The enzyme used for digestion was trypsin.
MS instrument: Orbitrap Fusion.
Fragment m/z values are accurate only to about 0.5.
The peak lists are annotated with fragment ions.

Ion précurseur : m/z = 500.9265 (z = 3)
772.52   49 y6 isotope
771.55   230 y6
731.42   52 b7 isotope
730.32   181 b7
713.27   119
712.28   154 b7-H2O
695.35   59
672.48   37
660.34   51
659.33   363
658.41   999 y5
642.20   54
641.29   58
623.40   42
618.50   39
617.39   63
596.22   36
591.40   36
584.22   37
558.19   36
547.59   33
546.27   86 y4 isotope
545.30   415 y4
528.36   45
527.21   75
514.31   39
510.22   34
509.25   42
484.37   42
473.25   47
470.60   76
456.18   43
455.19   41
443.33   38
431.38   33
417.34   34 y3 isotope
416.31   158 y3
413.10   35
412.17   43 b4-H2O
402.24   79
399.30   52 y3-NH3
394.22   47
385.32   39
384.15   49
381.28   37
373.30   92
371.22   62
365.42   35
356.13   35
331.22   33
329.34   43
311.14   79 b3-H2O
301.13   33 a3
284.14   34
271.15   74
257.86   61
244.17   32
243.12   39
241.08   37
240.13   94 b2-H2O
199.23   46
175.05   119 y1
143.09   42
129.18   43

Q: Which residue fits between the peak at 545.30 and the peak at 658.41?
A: Measured gap 113.11 versus residue mass 113.08: a match to leucine or isoleucine (L/I).

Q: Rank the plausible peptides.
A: EQATDNAILEQIR 0.99

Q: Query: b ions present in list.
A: b7.

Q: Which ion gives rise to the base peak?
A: m/z 658.41 = y5; the last 5 residues (LEQIR), charge 1+.